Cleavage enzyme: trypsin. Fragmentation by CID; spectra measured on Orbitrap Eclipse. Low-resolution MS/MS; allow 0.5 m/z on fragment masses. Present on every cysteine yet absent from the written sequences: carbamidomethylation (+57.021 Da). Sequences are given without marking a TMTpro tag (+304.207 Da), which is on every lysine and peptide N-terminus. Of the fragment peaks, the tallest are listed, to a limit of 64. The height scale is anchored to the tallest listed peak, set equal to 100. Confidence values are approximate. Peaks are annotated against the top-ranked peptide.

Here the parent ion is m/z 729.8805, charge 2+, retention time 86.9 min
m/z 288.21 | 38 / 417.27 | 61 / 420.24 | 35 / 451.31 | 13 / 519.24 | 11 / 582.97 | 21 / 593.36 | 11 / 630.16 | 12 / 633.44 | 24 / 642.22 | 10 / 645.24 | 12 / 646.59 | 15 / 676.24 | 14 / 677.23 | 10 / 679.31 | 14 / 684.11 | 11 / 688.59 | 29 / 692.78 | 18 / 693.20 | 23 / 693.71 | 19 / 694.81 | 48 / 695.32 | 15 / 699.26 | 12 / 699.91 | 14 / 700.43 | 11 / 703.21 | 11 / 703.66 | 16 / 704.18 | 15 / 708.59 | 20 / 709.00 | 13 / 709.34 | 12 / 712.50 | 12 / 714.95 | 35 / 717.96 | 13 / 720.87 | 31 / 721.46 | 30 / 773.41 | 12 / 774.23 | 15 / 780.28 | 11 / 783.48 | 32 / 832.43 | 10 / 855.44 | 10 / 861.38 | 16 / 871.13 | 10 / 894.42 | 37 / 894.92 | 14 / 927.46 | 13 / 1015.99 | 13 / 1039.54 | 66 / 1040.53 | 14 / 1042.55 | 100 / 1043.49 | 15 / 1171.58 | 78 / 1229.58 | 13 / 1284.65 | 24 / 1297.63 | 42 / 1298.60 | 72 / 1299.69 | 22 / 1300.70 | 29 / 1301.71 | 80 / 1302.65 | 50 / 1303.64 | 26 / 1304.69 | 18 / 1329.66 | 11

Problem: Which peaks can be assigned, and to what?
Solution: y2 288.21 | y3 417.27 | b1 420.24 | b2 519.24 | b3 633.44 | y5 679.31 | prec-H2O^2 720.87 | b5 927.46 | y8 1039.54 | y8 isotope 1040.53 | b6 1042.55 | b6 isotope 1043.49 | b7 1171.58 | b8 1284.65

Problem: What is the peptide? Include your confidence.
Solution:
1) DVNFFDELR (confident)